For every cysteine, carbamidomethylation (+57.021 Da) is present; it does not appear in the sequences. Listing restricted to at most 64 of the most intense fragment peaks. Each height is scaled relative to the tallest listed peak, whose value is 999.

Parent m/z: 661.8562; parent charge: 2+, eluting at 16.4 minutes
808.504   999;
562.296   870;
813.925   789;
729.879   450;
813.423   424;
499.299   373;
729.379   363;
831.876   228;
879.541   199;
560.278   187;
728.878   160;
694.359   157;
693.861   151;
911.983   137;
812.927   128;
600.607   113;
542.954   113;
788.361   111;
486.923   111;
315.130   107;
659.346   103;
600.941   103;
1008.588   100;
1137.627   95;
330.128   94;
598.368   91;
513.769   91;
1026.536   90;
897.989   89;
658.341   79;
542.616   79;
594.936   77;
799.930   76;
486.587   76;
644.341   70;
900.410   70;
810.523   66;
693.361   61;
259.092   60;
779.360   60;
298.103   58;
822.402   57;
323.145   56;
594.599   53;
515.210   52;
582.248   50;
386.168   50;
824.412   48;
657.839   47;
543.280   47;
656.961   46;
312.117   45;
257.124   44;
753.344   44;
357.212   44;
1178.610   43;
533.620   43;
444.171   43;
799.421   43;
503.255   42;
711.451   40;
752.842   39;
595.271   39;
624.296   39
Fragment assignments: y4 499.30, y5 +V 598.37, y6 +I 711.45, y7 +P 808.50, y8 +A 879.54, y9 +E 1008.59, y10 +E 1137.63, b3 +GQE 315.13, b4 +E 444.17, b5 +A 515.21, b8 +PIV 824.41, b3-NH3 298.10, int. EEA-H2O 312.12, int. EEA 330.13
Peptide: GQEEAPIVPVQR
Probability correct: 99%
Monoisotopic mass: 1321.6990 Da; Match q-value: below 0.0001; From protein: Non-ribosomal peptide synthetase (BHS09_21195, A0AAE6G1Q2); Position in protein: 58-69; Precursor neutral mass: 1321.698 Da

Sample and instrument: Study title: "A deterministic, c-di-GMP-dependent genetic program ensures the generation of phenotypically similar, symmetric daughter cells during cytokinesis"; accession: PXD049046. Sample from Myxococcus xanthus. Enzyme: trypsin. These are HCD spectra acquired on Orbitrap Exploris 480.